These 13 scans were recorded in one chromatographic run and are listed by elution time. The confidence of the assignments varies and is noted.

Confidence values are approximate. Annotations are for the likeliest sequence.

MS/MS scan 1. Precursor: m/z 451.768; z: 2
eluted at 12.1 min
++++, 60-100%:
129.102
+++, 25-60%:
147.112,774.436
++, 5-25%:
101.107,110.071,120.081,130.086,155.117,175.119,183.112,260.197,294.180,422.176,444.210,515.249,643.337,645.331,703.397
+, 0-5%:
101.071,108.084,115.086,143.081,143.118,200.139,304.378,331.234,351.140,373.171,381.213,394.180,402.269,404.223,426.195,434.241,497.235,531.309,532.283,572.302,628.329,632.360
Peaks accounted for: none made
Best hit: not identified

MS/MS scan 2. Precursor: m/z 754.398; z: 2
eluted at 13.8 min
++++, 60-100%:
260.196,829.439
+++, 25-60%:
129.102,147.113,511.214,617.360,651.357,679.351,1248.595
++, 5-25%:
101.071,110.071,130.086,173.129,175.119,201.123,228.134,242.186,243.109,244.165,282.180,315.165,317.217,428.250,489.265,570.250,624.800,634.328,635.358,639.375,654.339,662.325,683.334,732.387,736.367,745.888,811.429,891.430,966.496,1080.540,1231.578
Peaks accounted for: none made
Best hit: unassigned

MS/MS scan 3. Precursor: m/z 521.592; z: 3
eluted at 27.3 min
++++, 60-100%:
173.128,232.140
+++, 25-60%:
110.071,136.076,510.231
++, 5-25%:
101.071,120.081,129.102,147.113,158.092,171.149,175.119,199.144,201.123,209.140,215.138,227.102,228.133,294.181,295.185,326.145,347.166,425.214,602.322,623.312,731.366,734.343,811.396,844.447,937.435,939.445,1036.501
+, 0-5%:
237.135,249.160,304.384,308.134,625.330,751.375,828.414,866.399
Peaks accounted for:
* 101.071 = immonium Q
* 110.071 = immonium H
* 136.076 = immonium Y
* 158.092 = y(1)-NH3
* 173.128 = int. LS-CO
* 175.119 = y(1)
* 201.123 = int. LS
* 209.140 = int. HV-CO
* 215.138 = b(2)
* 232.140 = y(2)
* 237.135 = int. HV
* 347.166 = y(3)
* 425.214 = int. LSSH
* 510.231 = y(4)
* 623.312 = y(5)
* 625.330 = b(6)
* 734.343 = y(6)-NH3
* 751.375 = y(6)
* 811.396 = b(8)
* 866.399 = y(7)
* 937.435 = y(8)
* 939.445 = b(9)
* 1036.501 = y(9)
Best hit: TLSSHVADQIYDGR as its M+1 isotope, near certain

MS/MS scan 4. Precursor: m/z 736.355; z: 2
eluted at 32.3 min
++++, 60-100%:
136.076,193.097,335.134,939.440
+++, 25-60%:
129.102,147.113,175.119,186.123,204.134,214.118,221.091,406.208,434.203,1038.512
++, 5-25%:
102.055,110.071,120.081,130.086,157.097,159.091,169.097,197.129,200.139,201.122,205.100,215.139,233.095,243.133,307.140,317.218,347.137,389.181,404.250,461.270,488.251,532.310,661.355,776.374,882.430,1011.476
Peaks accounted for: none made
Best hit: not identified

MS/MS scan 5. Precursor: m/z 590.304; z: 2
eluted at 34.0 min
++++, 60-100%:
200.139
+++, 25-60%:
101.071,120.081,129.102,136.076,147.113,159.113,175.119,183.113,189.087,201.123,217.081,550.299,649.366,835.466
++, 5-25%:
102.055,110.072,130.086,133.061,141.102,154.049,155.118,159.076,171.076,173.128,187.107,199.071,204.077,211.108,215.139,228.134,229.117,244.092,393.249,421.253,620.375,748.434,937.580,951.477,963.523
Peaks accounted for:
* 120.081 = immonium F
* 129.102 = y(1)-H2O
* 130.086 = y(1)-NH3
* 147.113 = y(1)
* 200.139 = a(2)
* 211.108 = b(2)-NH3
* 228.134 = b(2)
* 393.249 = y(3)
* 620.375 = y(5)
* 951.477 = y(8)
Best hit: NLDTDNLFVK as its M+1 isotope, likely

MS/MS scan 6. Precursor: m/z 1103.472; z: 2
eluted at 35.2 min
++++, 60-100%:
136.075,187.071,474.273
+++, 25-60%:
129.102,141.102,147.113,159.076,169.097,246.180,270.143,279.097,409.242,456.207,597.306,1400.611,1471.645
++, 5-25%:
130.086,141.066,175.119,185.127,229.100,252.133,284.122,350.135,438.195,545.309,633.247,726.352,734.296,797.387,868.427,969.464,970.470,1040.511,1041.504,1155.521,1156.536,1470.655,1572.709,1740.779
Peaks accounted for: none made
Best hit: not identified

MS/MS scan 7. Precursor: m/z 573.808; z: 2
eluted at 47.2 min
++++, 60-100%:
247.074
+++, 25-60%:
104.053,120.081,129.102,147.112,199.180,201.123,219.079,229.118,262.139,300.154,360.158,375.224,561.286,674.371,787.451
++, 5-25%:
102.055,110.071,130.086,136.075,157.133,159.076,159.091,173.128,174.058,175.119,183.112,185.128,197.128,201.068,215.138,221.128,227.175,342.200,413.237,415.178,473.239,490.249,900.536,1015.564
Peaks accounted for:
* 104.053 = immonium M
* 129.102 = y(1)-H2O
* 130.086 = y(1)-NH3
* 147.112 = y(1)
* 157.133 = int. IA-CO
* 185.128 = int. IA
* 199.180 = int. LL-CO
* 201.123 = int. DL-CO
* 219.079 = a(2)
* 227.175 = int. LL
* 229.118 = int. DL
* 247.074 = b(2)
* 262.139 = y(2)
* 300.154 = int. IAD
* 342.200 = int. DLL
* 360.158 = b(3)
* 375.224 = y(3)
* 413.237 = int. LIAD
* 415.178 = int. ADLD
* 473.239 = b(4)
* 490.249 = y(4)
* 561.286 = y(5)
* 674.371 = y(6)
* 787.451 = y(7)
* 900.536 = y(8)
* 1015.564 = y(9)
Best hit: MDLLIADLDK, near certain

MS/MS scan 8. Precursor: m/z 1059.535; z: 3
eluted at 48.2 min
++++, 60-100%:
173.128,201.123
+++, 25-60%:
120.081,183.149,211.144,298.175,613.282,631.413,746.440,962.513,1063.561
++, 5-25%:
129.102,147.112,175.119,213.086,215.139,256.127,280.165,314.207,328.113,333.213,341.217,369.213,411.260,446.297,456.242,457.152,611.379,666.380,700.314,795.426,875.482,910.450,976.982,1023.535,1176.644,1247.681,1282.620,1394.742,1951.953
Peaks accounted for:
* 120.081 = immonium F
* 129.102 = y(1)-H2O
* 147.112 = y(1)
* 173.128 = a(2)
* 183.149 = int. LP-CO
* 201.123 = b(2)
* 211.144 = int. LP
* 213.086 = int. DP
* 215.139 = y(4)-NH3++
* 256.127 = int. PTG
* 280.165 = int. PLS-H2O
* 298.175 = int. PLS
* 314.207 = b(3)
* 328.113 = int. DPD
* 333.213 = y(3)
* 369.213 = int. PTGI
* 411.260 = b(4)
* 446.297 = y(4)
* 457.152 = int. EDPD
* 611.379 = b(6)
* 613.282 = int. PTGIED
* 631.413 = y(6)
* 746.440 = y(7)
* 875.482 = y(8)
* 962.513 = y(9)
* 1063.561 = y(10)
* 1176.644 = y(11)
* 1247.681 = y(12)
* 1282.620 = y(24)++
* 1394.742 = y(13)
* 1951.953 = y(18)
Best hit: TVLPLSPTGIEDPDDETFALTSEDGKLSVK as its M+2 isotope, near certain

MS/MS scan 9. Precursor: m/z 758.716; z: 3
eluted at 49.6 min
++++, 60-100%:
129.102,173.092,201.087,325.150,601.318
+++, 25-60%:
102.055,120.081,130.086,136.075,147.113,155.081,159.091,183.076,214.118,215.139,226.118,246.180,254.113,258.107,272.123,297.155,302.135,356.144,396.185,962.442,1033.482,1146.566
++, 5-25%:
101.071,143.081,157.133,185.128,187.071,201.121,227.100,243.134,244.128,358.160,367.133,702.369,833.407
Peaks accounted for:
* 102.055 = a(1)
* 129.102 = y(1)-H2O
* 130.086 = y(1)-NH3
* 143.081 = int. AA
* 147.113 = y(1)
* 157.133 = int. AL-CO
* 173.092 = a(2)
* 183.076 = b(2)-H2O
* 185.128 = int. AL
* 201.087 = b(2)
* 214.118 = int. AAA
* 215.139 = int. LE-CO
* 227.100 = int. PE
* 243.134 = int. LE
* 244.128 = a(3)
* 246.180 = y(2)
* 254.113 = b(3)-H2O
* 272.123 = b(3)
* 325.150 = b(4)-H2O
* 356.144 = int. PEE
* 358.160 = int. LED
* 396.185 = b(5)-H2O
* 601.318 = y(5)
* 702.369 = y(6)
* 833.407 = y(7)
* 962.442 = y(8)
* 1033.482 = y(9)
* 1146.566 = y(10)
Best hit: EAAAALEDIDKLAEMTPEEVK as its M+1 isotope, near certain

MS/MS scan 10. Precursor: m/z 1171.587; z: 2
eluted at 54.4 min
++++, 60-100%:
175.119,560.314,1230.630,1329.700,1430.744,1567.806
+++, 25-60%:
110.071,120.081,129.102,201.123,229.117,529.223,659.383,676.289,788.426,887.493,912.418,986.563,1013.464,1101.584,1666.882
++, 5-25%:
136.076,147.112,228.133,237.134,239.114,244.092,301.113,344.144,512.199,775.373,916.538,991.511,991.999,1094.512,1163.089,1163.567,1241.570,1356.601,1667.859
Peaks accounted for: none made
Best hit: unassigned

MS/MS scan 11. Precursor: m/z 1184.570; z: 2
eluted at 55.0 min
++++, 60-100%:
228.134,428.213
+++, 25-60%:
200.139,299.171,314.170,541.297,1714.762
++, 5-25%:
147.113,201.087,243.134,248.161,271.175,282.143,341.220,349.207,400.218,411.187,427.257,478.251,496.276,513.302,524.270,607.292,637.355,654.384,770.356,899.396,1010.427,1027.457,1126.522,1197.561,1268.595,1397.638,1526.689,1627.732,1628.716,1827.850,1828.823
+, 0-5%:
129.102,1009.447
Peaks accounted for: none made
Best hit: unassigned

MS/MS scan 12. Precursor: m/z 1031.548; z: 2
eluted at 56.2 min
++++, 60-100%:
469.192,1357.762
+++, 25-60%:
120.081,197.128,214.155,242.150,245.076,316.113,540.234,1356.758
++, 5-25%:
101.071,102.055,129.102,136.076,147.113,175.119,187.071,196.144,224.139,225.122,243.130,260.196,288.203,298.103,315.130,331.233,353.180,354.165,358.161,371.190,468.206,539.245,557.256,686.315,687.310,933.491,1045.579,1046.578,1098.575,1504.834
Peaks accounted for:
* 101.071 = a(1)
* 102.055 = immonium E
* 120.081 = immonium F
* 129.102 = y(1)-H2O
* 147.113 = y(1)
* 187.071 = int. DA
* 214.155 = a(2)
* 224.139 = b(2)-H2O
* 225.122 = b(2)-NH3
* 242.150 = b(2)
* 245.076 = int. ED
* 260.196 = y(2)
* 298.103 = int. EDA-H2O
* 316.113 = int. EDA
* 331.233 = y(3)
* 353.180 = b(3)-H2O
* 354.165 = b(3)-NH3
* 358.161 = int. LED
* 371.190 = b(3)
* 468.206 = b(4)-H2O
* 469.192 = b(4)-NH3
* 539.245 = b(5)-H2O
* 540.234 = b(5)-NH3
* 557.256 = b(5)
* 686.315 = b(6)-H2O
* 1045.579 = y(9)
* 1046.578 = y(9) isotope
* 1356.758 = y(12)
* 1357.762 = y(12) isotope
Best hit: QLEDAFPTILEETELALK as its M+2 isotope, very likely

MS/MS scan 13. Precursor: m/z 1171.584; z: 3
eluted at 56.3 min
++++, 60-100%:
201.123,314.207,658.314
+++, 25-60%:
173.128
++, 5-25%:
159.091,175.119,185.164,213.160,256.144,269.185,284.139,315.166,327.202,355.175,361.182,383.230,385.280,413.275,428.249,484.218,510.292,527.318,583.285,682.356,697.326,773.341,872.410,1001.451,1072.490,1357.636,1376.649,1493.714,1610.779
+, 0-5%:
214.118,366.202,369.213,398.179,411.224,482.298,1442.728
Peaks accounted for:
* 159.091 = immonium W
* 173.128 = a(2)
* 175.119 = y(1)
* 185.164 = int. LV-CO
* 201.123 = b(2)
* 213.160 = int. LV
* 214.118 = int. VN
* 256.144 = int. PW-CO
* 284.139 = int. PW
* 314.207 = b(3)
* 327.202 = int. LVN
* 355.175 = int. PWA
* 361.182 = y(3)
* 385.280 = a(4)
* 398.179 = int. NPW
* 413.275 = b(4)
* 484.218 = int. PWAE
* 510.292 = b(5)-NH3
* 527.318 = b(5)
* 583.285 = int. PWAEV
* 658.314 = y(6)
* 682.356 = int. PWAEVV
* 773.341 = y(7)
* 872.410 = y(8)
* 1001.451 = y(9)
* 1072.490 = y(10)
* 1357.636 = y(12)
* 1493.714 = y(27)++
* 1610.779 = y(15)
Best hit: SLLVNPWAEVVVEAEHEPGVWVAEVDPAEADR, very likely

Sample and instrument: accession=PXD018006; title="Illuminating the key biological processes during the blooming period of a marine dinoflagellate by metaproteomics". The sample was prepared from Prorocentrum donghaiense. The sample: material: cells (field phytoplankton); setting: coastal sea, dinoflagellate bloom area; extract: tryptic peptides, high-pH reversed-phase fraction. Digested with trypsin. The peptide ions were fragmented by HCD; the mass spectrometer was Q Exactive HF.